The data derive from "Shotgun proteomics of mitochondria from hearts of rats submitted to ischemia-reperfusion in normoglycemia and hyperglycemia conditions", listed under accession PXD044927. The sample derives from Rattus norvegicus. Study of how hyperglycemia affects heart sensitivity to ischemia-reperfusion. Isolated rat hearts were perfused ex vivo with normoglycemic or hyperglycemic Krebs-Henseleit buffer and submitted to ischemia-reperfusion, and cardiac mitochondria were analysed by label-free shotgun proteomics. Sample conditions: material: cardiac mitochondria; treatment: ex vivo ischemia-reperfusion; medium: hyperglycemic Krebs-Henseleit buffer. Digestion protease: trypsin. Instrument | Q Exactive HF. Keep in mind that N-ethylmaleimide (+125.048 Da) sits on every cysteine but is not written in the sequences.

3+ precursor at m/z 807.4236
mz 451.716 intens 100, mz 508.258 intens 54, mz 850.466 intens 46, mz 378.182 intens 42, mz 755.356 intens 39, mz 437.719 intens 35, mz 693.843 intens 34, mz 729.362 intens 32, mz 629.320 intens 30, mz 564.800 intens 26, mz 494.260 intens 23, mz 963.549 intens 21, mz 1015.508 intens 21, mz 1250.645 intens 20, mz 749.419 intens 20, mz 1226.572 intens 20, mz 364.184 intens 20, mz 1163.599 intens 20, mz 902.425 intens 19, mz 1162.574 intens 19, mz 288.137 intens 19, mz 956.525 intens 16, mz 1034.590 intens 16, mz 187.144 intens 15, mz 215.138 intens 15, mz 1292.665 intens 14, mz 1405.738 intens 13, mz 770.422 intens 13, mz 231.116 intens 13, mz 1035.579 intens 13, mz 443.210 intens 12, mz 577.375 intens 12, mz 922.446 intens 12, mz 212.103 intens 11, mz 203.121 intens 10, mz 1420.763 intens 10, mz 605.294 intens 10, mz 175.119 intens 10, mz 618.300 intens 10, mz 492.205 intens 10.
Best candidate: EFRGQHFILEEAITGDFALVK
Confidence in the match: confident
Chemical formula: C112H170N28O32; Calculated mass: 2419.2536 Da; Error: -1.9 ppm; Intensity explained: 66%; Backbone bonds with an ion: 11 of 20; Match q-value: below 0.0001; Source protein: Succinyl-CoA:3-ketoacid coenzyme A transferase 1, mitochondrial (Oxct1, B2GV06); Protein positions: 191-211; Taxon: Rattus norvegicus
Peak identities: {"451.72": "b7++", "508.26": "b8++", "850.47": "y8", "378.18": "b6++", "755.36": "b6", "693.84": "b11++", "729.36": "b12++", "629.32": "b10++", "564.80": "b9++", "963.55": "y9", "1015.51": "b8", "749.42": "y7", "902.43": "b7", "1034.59": "y10", "187.14": "internal-IT-CO", "215.14": "internal-IT", "1292.67": "y12", "443.21": "internal-LEEA", "577.38": "y5", "922.45": "b16++", "618.30": "b5"}